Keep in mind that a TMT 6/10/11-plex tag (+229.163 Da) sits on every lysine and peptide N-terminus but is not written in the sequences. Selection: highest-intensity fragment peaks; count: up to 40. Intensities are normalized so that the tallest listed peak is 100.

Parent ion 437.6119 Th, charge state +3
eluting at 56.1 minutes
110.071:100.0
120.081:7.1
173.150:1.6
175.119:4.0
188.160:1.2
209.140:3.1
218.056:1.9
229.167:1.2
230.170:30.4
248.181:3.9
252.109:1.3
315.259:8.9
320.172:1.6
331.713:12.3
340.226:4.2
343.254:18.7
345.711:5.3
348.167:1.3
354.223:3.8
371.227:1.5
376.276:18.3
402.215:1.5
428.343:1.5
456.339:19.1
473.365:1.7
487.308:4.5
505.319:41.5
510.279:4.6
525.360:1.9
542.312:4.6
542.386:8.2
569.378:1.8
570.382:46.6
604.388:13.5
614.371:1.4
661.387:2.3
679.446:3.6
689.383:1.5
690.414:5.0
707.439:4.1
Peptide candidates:
1. ILNHVEK | very strong
Mods: only the fixed ones; Formula: C54[13C]8H105N13[15N]2O15; Mass error: +1.1 ppm; Share of listed intensity explained: 84%; Backbone bonds with an ion: 6 of 6; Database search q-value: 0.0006; Precursor neutral mass: 1309.814 Da; Residues whose order the peaks leave open: none
Peak assignments: 110.071 (imm H); 570.382 (b3); 505.319 (y2); 230.170 (cleaved tag); 456.339 (b2); 343.254 (b1); 376.276 (y1); 604.388 (y3); 315.259 (a1); 542.386 (a3); 345.711 (b4-NH3++); 690.414 (b4-NH3); 487.308 (y2-H2O); 707.439 (b4); 354.223 (b4++); 679.446 (a4); 428.343 (a2); 371.227 (y4++); 252.109 (int NH)

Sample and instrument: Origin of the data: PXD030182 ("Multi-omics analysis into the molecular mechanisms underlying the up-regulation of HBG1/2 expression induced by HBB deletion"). Species sampled: Homo sapiens. FASP trypsin digestion, 6-plex TMT labelling, HPLC peptide fractionation, TiO2 phosphopeptide enrichment; nano-LC (EASY-nLC 1000) C18 gradient with formic acid/acetonitrile, Orbitrap Exploris 480, DDA top-15 HCD. The sample: strain: HUDEP2; material: cells; mixed conditions: wild type and HBB knockout. Digestion of the proteins employed trypsin. Acquired with HCD fragmentation.